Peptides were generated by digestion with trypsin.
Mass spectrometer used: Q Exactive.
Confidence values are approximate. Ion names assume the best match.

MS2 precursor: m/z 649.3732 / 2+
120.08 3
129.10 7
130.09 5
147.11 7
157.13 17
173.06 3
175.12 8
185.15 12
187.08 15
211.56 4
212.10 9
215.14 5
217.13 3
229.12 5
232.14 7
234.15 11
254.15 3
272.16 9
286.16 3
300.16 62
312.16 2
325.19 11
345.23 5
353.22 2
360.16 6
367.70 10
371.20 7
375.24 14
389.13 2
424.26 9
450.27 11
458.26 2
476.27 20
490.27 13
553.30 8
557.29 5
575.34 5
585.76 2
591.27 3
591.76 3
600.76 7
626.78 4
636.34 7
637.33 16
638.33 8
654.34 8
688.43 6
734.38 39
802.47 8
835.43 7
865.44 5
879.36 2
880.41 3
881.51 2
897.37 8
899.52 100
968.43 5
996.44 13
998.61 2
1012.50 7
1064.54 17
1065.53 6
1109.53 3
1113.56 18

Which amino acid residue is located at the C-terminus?
Lysine, symbol K.

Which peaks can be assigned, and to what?
147.11 (y1 +K); 476.27 (y4 +ETV); 575.34 (y5 +V); 688.43 (y6 +L); 802.47 (y7 +N); 899.52 (y8 +P); 450.27 (y8 2+); 300.16 (b3 +ADL); 129.10 (y1-H2O); 130.09 (y1-NH3); 458.26 (y4-H2O); 881.51 (y8-H2O); 272.16 (a3); 325.19 (int(PNL)); 424.26 (int(LVPN)); 553.30 (int(PNLVE)); 654.34 (int(PNLVET))

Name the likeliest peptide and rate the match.
ADLVPNLVETVK, near certain
Likely also present: DGDTINHSGVLTPFDLSR (3+, m/z 648.65): 173.06 (b2); 175.12 (y1); 375.24 (y3); 389.13 (b4); 490.27 (y4); 637.33 (y5); 734.38 (y6); 996.44 (b10); 1109.53 (b11)